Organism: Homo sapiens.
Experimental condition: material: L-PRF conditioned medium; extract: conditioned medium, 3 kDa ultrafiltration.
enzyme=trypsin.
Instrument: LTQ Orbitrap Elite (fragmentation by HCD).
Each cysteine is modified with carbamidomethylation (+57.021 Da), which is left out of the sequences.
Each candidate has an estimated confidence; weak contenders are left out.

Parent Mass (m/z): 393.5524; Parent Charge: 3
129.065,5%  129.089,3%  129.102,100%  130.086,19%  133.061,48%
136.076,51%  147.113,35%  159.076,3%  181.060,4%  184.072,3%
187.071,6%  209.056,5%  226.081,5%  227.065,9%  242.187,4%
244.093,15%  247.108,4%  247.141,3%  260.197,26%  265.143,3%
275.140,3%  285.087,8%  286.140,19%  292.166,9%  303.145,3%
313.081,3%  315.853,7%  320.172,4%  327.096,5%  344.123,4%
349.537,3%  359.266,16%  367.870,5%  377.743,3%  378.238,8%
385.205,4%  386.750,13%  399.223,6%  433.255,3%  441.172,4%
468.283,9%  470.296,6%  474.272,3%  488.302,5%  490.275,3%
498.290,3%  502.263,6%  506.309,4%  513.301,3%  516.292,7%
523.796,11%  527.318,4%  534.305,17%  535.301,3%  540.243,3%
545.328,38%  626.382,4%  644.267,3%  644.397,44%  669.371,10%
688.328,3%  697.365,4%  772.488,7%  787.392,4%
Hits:
- DQYKVGEVLK - 0.99
Modifications: none; Formula: C53H87N13O17; Precursor mass error: +0.9 ppm; Share of listed intensity explained: 70%; Cleavages seen: 8 of 9; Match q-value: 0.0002; Species: Homo sapiens
Peaks accounted for: 129.102 y1-18, 130.086 y1-17, 136.076 Imm-Y, 147.113 y1, 159.076 internal GE-28, 187.071 internal GE, 226.081 b2-18, 227.065 b2-17, 242.187 y2-18, 244.093 b2, 260.197 y2, 286.140 internal VGE, 292.166 internal YK, 359.266 y3, 377.743 y7-18(2+), 378.238 y7-17(2+), 385.205 internal VGEV, 386.750 y7(2+), 399.223 internal GEVL, 468.283 y8(2+), 470.296 y4-18, 488.302 y4, 523.796 y9-17(2+), 527.318 y5-18, 545.328 y5, 626.382 y6-18, 644.397 y6, 772.488 y7